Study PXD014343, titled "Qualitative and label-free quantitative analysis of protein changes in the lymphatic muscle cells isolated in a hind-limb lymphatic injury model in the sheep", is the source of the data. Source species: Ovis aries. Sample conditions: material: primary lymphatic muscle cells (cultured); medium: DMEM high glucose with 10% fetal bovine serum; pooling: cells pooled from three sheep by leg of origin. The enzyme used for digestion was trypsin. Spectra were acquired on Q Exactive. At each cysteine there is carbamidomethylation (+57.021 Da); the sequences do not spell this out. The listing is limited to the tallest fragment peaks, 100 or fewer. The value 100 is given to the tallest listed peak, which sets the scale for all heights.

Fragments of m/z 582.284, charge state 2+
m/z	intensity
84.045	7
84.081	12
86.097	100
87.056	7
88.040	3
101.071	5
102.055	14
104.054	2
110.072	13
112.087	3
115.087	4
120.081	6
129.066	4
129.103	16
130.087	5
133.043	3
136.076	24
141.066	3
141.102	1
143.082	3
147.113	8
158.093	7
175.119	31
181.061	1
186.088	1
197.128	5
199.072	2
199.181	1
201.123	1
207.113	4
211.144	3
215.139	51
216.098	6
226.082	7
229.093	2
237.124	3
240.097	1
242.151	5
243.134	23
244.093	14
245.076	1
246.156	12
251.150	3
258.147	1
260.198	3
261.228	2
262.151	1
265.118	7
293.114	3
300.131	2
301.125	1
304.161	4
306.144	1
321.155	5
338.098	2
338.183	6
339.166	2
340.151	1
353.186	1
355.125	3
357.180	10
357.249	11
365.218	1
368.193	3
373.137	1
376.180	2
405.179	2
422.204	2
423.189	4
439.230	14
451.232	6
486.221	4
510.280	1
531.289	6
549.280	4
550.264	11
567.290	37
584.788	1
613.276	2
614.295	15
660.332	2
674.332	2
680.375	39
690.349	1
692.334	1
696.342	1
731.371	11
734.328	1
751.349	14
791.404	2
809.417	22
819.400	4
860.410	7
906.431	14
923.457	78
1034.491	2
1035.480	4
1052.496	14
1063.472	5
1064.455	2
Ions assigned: 84.045: imm E-H2O, 86.097: imm L/I, 87.056: imm N, 101.071: a2, 102.055: imm E, 110.072: imm H, 112.087: imm R-NH3, 120.081: imm F, 129.066: b2, 136.076: imm Y, 158.093: a3, 175.119: y1, 186.088: b3, 229.093: internal GGN, 300.131: b4, 304.161: y2, 376.180: y5^2, 451.232: y3, 486.221: b9-H2O^2, 614.295: y4, 734.328: y5-NH3, 751.349: y5, 860.410: b8
Sequence: AGGNLHYFER
Conf.: 0.99
Mods: none | Share of listed intensity explained: 33% | Precursor neutral mass: 1162.553 Da